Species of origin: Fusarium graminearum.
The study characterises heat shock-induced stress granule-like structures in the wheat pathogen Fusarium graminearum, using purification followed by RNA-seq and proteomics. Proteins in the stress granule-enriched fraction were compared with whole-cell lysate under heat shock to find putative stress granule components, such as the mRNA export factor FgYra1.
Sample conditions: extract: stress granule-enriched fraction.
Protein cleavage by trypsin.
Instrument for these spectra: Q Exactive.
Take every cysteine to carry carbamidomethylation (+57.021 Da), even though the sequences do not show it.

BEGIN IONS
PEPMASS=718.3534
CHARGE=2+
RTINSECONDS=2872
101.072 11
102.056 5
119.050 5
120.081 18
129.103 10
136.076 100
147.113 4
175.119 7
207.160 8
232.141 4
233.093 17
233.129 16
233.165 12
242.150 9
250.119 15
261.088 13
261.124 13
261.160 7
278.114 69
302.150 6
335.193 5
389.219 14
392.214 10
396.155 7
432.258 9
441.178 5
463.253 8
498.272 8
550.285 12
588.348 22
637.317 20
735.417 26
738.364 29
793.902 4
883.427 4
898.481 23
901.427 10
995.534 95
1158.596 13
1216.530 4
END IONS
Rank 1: YNYPYFGVTVGR (99%)
Monoisotopic mass: 1434.6932 Da
Mass error: -0.7 ppm
Cleavages seen: 8 of 11
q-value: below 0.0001
Precursor neutral mass: 1434.692 Da
Residues whose order the peaks leave open: Y1-N2, G7-V8, T9-V10
Marked peaks: imm. F = 120.081 | imm. Y = 136.076 | y1 = 175.119 | y2 = 232.141 | YP-CO internal = 233.129 | a2 = 250.119 | b2-NH3 = 261.088 | YP internal = 261.124 | b2 = 278.114 | y4 = 432.258 | b3 = 441.178 | y9^2+ = 498.272 | y6 = 588.348 | y7 = 735.417 | y8 = 898.481 | y9 = 995.534 | y10 = 1158.596